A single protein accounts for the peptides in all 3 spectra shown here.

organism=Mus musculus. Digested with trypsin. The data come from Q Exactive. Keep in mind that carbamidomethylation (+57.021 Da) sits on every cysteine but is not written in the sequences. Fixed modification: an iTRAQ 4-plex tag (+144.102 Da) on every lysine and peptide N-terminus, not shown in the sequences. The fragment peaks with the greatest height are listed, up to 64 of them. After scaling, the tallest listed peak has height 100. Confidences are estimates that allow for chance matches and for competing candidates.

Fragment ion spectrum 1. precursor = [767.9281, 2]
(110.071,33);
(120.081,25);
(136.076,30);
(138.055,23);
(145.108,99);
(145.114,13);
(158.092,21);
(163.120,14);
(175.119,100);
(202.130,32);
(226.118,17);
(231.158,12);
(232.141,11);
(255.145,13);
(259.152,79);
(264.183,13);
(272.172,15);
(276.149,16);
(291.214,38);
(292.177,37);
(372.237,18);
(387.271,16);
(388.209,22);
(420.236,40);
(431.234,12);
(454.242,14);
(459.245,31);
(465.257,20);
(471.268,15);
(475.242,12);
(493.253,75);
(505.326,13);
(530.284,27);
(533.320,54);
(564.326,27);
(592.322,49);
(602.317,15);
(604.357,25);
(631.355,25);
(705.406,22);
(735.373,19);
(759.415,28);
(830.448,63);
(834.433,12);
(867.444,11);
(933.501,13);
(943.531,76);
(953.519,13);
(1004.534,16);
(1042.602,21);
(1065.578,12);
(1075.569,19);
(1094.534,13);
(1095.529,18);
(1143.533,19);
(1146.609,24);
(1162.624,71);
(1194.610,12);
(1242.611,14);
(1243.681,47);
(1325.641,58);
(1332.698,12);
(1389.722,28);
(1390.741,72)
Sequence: FSNVLAQSIQAGR (prob. 0.99)
Matched peaks: 120.081 is immonium F, 145.108 is whole tag, 158.092 is y(1)-NH3, 175.119 is y(1), 232.141 is y(2), 264.183 is a(1), 292.177 is b(1), 431.234 is y(4), 465.257 is a(3), 475.242 is b(3)-H2O, 493.253 is b(3), 564.326 is a(4), 592.322 is b(4), 631.355 is y(6), 705.406 is b(5), 759.415 is y(7), 830.448 is y(8), 943.531 is y(9), 1042.602 is y(10), 1243.681 is y(12)

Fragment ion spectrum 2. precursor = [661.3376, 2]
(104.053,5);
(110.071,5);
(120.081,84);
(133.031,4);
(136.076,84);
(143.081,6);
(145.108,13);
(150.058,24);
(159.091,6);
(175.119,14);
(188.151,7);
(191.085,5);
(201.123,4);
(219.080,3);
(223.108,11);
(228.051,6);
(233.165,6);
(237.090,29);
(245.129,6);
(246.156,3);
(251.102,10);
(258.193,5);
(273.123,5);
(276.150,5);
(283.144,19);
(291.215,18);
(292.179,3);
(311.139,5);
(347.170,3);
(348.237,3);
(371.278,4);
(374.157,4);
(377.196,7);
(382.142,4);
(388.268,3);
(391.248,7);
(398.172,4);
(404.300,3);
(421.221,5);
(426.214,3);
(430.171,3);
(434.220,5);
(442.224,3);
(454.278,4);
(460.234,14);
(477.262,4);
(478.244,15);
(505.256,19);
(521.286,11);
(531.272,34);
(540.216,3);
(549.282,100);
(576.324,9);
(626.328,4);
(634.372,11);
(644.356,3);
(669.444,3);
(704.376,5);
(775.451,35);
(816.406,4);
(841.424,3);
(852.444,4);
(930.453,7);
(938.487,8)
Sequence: MTTALIFYSM (prob. 0.99)
Matched peaks: 104.053 is immonium M, 120.081 is immonium F, 136.076 is immonium Y, 145.108 is whole tag, 150.058 is y(1), 219.080 is y(2)-H2O, 223.108 is YS-CO internal, 237.090 is y(2), 251.102 is YS internal, 276.150 is b(1), 283.144 is FY-CO internal, 311.139 is FY internal, 377.196 is b(2), 382.142 is y(3)-H2O, 398.172 is FYS internal, 460.234 is b(3)-H2O, 478.244 is b(3), 521.286 is a(4), 531.272 is b(4)-H2O, 549.282 is b(4), 644.356 is b(5)-H2O, 775.451 is b(6)

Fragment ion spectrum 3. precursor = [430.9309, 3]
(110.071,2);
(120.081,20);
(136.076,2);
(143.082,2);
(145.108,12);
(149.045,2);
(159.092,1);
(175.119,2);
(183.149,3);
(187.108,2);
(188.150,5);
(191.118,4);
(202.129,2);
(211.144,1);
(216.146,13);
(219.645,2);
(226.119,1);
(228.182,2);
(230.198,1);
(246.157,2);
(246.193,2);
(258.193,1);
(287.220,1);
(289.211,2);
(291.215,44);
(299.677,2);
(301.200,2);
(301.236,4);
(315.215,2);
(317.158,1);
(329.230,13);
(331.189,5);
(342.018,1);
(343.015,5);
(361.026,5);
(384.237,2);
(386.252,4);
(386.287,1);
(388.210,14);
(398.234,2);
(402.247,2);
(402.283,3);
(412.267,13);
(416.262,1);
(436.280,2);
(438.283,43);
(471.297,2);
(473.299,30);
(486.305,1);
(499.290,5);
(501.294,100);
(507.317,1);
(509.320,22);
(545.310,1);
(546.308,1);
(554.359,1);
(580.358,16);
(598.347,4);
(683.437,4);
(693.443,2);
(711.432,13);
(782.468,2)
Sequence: WGLPLAAFK (prob. 0.99)
Matched peaks: 120.081 is immonium F, 143.082 is AA internal, 145.108 is whole tag, 159.092 is immonium W, 183.149 is LP-CO internal, 211.144 is LP internal, 219.645 is y(2)²⁺, 291.215 is y(1), 331.189 is b(1), 388.210 is b(2), 438.283 is y(2), 473.299 is a(3), 501.294 is b(3), 509.320 is y(3), 580.358 is y(4), 598.347 is b(4), 683.437 is a(5), 693.443 is y(5), 711.432 is b(5), 782.468 is b(6)

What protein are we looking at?
Mitochondrial pyruvate carrier (Gm4984, A0ABJ3HKL2).

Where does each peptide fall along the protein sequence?
WGLPLAAFK (36-44), MTTALIFYSM (57-66), FSNVLAQSIQAGR (87-99).

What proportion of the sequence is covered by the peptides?
The sequence coverage is 32 of 119 residues, equal to 27%.